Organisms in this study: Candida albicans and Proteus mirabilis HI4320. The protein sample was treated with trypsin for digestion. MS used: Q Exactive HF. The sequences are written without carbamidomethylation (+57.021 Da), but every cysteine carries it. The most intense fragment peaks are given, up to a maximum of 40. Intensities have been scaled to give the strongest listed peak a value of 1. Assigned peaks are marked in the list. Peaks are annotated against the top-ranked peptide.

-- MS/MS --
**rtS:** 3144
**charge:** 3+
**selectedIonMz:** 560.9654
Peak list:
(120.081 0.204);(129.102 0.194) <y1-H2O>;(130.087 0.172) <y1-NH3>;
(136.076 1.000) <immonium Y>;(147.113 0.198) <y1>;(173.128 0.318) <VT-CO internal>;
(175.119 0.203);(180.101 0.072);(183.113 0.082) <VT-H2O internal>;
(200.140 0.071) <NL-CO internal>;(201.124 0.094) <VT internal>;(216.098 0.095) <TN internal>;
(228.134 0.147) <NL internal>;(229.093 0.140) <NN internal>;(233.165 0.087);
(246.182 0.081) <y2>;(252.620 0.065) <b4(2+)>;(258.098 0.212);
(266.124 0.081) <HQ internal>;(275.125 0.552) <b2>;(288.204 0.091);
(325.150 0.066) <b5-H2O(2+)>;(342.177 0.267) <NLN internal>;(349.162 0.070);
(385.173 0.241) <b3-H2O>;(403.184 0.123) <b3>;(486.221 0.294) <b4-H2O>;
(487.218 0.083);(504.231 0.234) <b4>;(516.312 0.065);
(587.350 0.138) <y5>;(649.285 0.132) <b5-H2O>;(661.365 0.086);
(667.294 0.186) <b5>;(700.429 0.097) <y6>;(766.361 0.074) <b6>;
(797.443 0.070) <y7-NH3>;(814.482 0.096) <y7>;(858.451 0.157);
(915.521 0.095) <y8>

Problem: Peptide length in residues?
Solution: Number of residues: 14.

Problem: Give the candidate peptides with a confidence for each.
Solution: {"HHQTYVTNLNNLVK": 0.99}

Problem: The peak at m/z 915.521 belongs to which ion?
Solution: m/z 915.521 is y8: the last 8 residues (TNLNNLVK), charge 1+.

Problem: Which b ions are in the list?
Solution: b2, b3, b4, b5 and b6.